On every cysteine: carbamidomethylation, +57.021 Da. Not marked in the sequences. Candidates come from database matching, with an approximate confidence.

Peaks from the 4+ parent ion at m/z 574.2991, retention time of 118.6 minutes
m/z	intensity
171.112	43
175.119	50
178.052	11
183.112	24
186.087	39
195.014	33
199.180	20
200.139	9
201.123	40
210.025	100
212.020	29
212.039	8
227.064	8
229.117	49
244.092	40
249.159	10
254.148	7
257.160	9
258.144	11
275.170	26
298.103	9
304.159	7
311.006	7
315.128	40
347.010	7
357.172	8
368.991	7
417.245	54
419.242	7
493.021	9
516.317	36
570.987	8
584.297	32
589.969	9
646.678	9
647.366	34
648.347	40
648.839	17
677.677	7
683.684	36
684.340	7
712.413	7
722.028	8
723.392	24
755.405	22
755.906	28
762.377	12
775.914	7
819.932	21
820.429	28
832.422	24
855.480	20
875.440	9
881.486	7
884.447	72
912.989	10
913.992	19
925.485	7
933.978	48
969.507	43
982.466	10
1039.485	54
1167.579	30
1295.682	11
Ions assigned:
ion	m/z
internal AV	171.11
y1	175.12
a2	201.12
b2	229.12
internal DQ	244.09
y2	304.16
internal DQA	315.13
b3	357.17
y3	417.25
b11+++	419.24
y4	516.32
y10++	584.30
y15+++	589.97
y17+++	646.68
y5	647.37
y11++	648.35
y13++	755.41
y13++ isotope	755.91
y6	762.38
y14++	819.93
y14++ isotope	820.43
y15-H2O++	875.44
y15++	884.45
y16-NH3++	925.49
y16++	933.98
y17++	969.51
y8	982.47
y9	1039.49
y10	1167.58
y11	1295.68
Best match: LDQAVEETIKKGGYDMVIER (confidence 99%)
Mods: none
Calculated mass: 2293.1624 Da
Explained intensity: 60%
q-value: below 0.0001
From protein: Skp-like protein (PA3647, Q9HXY5)
Organism: Pseudomonas aeruginosa
Observed mass: 2293.167 Da

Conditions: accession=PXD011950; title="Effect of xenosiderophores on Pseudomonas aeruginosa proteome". The biological source of the sample is Pseudomonas aeruginosa PAO1. The sample was digested using trypsin. Spectrometer: Q Exactive.